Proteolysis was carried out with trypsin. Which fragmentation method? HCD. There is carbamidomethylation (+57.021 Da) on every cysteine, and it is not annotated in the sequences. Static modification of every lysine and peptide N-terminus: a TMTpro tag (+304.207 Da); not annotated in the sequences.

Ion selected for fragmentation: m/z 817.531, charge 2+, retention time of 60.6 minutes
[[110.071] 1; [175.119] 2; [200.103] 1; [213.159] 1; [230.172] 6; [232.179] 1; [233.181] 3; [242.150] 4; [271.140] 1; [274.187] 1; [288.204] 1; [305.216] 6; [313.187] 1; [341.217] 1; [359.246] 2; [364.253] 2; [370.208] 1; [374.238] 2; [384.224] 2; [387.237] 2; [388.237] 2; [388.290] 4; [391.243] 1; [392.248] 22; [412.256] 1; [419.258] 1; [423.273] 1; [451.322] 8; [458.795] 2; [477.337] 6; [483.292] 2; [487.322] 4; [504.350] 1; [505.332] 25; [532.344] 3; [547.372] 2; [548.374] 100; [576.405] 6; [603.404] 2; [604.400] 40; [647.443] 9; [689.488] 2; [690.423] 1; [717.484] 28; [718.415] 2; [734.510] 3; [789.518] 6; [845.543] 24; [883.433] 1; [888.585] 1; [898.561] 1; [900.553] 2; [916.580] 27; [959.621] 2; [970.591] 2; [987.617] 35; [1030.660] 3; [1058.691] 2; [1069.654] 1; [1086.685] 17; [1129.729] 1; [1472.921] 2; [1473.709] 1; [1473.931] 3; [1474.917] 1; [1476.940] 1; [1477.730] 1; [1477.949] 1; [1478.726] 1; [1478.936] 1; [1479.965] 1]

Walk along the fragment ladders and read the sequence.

The precursor ion (m/z 817.531, charge 2+) has a neutral mass of 1633.047 Da.

y ions, from the C-terminus, starting at water plus a proton (19.018):
y1 451.322: +432.304 = K(+304.21)
y2 548.374: +97.052 = P
y3 647.443: +99.069 = V
y5 789.518: +142.075 = perhaps A + A
y7 1030.660: +241.142 = a gap (could be L/I + Q, in either order)
y8 1129.729: +99.069 = V
Final y -> MH+: 504.33 = a gap (could be L/I + S, or T + V, after taking off the terminal +304.21, in either order)

b ladder from the N-terminus, baseline proton = 1.007:
b1 392.248: +391.241 = S with the terminal +304.21
b2 505.332: +113.084 = L/I
b3 604.400: +99.068 = V
b4 717.484: +113.084 = L/I
b5 845.543: +128.059 = Q
b6 916.580: +71.037 = A
b7 987.617: +71.037 = A
b8 1086.685: +99.068 = V
Step from the last b ion to MH+ less water: 529.36 = a gap (could be K(+304.21) + P, in either order)

For the matched peptide, SIVLQAAVPK, the calculated mass is 1633.042 Da. The mass differences alone cannot distinguish L from I.

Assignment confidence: 99%
Ions assigned: y1 = 451.322 | y2 = 548.374 | y3 = 647.443 | y5 = 789.518 | y7 = 1030.660 | y8 = 1129.729 | b1 = 392.248 | b2 = 505.332 | b3 = 604.400 | b4 = 717.484 | b5 = 845.543 | b6 = 916.580 | b7 = 987.617 | b8 = 1086.685 | y6-17 = 900.553 | b2-18 = 487.322 | b7-17 = 970.591 | b8-17 = 1069.654 | a1 = 364.253 | a2 = 477.337 | a3 = 576.405 | a4 = 689.488 | a6 = 888.585 | a7 = 959.621 | a8 = 1058.691 | QA internal = 200.103 | IV internal = 213.159 | LQ internal = 242.150 | QAA internal = 271.140 | LQA internal = 313.187 | VLQ internal = 341.217 | QAAV internal = 370.208 | LQAA internal = 384.224 | VLQA internal = 412.256 | whole tag = 305.216